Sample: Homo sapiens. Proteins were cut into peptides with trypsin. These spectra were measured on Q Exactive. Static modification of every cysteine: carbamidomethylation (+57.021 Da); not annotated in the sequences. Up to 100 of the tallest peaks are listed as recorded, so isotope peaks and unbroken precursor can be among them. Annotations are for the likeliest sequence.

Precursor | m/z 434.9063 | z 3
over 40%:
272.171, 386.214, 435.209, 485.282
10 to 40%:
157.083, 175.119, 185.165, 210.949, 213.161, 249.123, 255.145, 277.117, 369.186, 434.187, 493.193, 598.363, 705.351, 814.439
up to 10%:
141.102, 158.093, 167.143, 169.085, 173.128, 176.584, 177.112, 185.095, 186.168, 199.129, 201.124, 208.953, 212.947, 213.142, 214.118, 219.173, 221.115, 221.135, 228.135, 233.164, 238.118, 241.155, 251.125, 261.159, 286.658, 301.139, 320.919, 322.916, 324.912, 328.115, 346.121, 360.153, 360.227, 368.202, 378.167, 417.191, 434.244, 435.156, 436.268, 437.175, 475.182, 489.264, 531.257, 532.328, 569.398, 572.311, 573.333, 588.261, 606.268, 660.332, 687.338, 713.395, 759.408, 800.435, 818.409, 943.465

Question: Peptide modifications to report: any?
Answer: No, none to report.

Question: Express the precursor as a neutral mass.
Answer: It comes to 1301.697 Da, via (m/z − 1.00728) × 3.

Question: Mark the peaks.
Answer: 175.119 -> y1, 272.171 -> y2, 386.214 -> y3, 485.282 -> y4, 598.363 -> y5, 713.395 -> y6, 814.439 -> y7, 213.161 -> b2, 360.227 -> b3, 489.264 -> b4, 705.351 -> b6, 158.093 -> y1-NH3, 255.145 -> y2-NH3, 368.202 -> y3-H2O, 369.186 -> y3-NH3, 185.095 -> y3-NH3 2+, 572.311 -> b5-H2O, 687.338 -> b6-H2O, 185.165 -> a2, 214.118 -> VN internal, 233.164 -> LF-CO internal, 249.123 -> FE-CO internal, 261.159 -> LF internal, 277.117 -> FE internal, 328.115 -> ETD-H2O internal, 346.121 -> ETD internal, 360.153 -> FET-H2O internal, 378.167 -> FET internal, 493.193 -> FETD internal, 186.168 -> a2 isotope

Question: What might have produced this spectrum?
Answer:
#1 VLFETDLVNPR 99%

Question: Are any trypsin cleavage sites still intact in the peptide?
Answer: Missed sites: 0.